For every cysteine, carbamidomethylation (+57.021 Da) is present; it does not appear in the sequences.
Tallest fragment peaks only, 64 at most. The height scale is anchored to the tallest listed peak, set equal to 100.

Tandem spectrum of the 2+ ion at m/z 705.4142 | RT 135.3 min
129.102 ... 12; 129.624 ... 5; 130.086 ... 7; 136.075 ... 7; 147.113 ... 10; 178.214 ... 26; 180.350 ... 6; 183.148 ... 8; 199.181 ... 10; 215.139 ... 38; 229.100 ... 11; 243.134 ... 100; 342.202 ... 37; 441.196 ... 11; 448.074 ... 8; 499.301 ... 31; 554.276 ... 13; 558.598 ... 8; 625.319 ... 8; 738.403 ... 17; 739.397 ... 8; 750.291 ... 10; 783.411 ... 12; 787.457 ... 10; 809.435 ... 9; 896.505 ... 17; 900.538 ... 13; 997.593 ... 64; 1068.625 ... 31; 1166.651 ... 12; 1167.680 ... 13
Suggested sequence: LEVAPIS[Formyl]DIIAIK 0.80
Measured neutral mass: 1408.814 Da
Fragment assignments: y1-H2O at 129.102, y1-NH3 at 130.086, y1 at 147.113, a2 at 215.139, b2 at 243.134, b3 at 342.202, internal PIS[Formyl]D at 441.196, y9^2 at 499.301, b7 at 738.403, y7 at 787.457, y8 at 900.538, y9 at 997.593, y10 at 1068.625

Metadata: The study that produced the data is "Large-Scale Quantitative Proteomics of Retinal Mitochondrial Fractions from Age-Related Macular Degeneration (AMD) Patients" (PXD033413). Biological source: Homo sapiens. Recorded for this sample: material: retinal pigment epithelium, organelle-enriched fraction; clinical group: early AMD (Minnesota Grading System stage 2). The proteins had been digested by trypsin. Analysis was carried out on Orbitrap Fusion Lumos.